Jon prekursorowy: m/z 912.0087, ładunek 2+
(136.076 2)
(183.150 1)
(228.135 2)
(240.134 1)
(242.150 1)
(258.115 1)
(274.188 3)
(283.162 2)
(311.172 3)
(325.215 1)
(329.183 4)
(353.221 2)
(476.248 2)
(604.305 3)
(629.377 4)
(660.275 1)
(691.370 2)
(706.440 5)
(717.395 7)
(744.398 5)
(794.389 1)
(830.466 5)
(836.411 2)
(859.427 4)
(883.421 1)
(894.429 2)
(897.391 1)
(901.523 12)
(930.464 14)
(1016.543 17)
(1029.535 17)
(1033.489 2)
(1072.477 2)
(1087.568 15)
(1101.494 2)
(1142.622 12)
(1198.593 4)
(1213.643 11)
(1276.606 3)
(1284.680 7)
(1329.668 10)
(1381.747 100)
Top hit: LNTLPAALVADDAQAALR - 99%
PTMs: none; Formula: C79H135N23O26; Calculated monoisotopic mass: 1821.9949 Da; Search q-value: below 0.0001; Neutral mass: 1822.003 Da; Order not fixed by the main ion series: L1-N2, A13-R18
Annotation:
| m/z | ion |
|---|---|
| 629.38 | y6 |
| 744.40 | y7 |
| 859.43 | y8 |
| 930.46 | y9 |
| 1029.54 | y10 |
| 1142.62 | y11 |
| 1213.64 | y12 |
| 1284.68 | y13 |
| 1381.75 | y14 |
| 691.37 | y14^2 |
| 228.14 | b2 |
| 329.18 | b3 |
| 311.17 | b3-H2O |
| 240.13 | int. PAA |
| 353.22 | int. LPAA |

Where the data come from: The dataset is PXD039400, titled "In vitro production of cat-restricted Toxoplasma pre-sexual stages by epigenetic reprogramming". The study's record names Homo sapiens and Toxoplasma gondii RH. Recorded for this sample: strain: RH AP2XII-1 mAID / AP2XI-2 mAID; material: infected human foreskin fibroblast cells; genotype: AP2XII-1 and AP2XI-2 conditional double knockdown (auxin-inducible degron); treatment: indole-3-acetic acid (AP2 depletion); time: 48 h; medium: DMEM with 10% fetal bovine serum. Cleaved with trypsin. What were the spectra measured on? Q Exactive HF.